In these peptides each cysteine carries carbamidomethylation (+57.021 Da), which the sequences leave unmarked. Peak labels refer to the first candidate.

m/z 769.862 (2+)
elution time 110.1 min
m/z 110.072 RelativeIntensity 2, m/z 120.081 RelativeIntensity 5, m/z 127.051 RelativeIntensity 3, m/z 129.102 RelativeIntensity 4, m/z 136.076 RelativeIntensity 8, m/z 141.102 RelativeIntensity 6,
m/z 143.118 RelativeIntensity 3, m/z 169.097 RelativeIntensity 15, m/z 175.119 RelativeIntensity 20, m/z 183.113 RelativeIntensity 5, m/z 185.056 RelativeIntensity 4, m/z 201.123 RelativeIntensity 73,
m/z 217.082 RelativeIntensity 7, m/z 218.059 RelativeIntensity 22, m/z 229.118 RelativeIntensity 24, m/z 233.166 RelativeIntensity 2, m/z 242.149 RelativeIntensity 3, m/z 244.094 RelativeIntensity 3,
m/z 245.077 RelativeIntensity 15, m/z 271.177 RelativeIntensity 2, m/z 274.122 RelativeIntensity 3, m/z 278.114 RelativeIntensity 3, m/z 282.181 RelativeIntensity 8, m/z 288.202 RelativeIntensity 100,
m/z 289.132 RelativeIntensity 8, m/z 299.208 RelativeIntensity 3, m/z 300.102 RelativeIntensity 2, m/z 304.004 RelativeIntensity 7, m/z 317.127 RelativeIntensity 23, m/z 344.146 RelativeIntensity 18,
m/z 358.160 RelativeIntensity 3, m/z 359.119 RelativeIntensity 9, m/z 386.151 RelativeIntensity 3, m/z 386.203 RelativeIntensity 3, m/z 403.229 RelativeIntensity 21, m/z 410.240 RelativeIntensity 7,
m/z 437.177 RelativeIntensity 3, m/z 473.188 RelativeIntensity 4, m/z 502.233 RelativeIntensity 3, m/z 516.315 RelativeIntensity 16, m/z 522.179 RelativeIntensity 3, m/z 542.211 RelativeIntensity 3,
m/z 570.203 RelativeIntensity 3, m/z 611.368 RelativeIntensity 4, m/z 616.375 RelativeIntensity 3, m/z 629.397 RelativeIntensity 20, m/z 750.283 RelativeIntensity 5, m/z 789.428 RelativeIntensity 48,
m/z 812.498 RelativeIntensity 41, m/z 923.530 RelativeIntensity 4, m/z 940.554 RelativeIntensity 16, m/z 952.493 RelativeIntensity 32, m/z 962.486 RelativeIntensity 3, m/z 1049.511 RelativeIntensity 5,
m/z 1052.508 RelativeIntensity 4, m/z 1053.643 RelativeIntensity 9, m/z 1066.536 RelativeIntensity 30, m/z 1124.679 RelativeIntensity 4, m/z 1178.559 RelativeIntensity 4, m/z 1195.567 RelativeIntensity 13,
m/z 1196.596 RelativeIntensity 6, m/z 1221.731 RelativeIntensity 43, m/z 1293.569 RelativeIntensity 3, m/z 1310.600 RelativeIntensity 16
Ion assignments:
y(1): 175.119
y(2): 288.202
y(3): 403.229
y(4): 516.315
y(5): 629.397
y(6): 789.428
y(7): 952.493
y(8): 1066.536
y(9): 1195.567
y(10): 1310.600
b(2): 229.118
b(3): 344.146
b(4): 473.188
y(2)-17: 271.177
y(3)-17: 386.203
y(8)-17: 1049.511
y(9)-17: 1178.559
y(10)-17: 1293.569
b(5)-17: 570.203
a(2): 201.123
DE-28 internal: 217.082
EN internal: 244.094
DE internal: 245.077
CI internal: 274.122
NY internal: 278.114
LDE internal: 358.160
DEN internal: 359.119
CIID internal: 502.233
DENY internal: 522.179
immonium Y: 136.076
Best candidate: DLDENYCIIDIR
Match probability: 99%
Modifications: only the fixed ones
Share of listed intensity explained: 64%
Protein match: Rhodanese domain-containing protein (HCBAA847_0202, A0AAI8MLJ3)
Position in protein: 23-34
Taxon: Helicobacter cinaedi
Residues the ladder does not order: D1-L2

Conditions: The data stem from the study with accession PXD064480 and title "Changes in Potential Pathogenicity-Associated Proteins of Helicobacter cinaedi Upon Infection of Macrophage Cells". Source species: Helicobacter cinaedi CCUG 18818 = ATCC BAA-847. For digestion, trypsin was used. Note that the instrument was Q Exactive HF.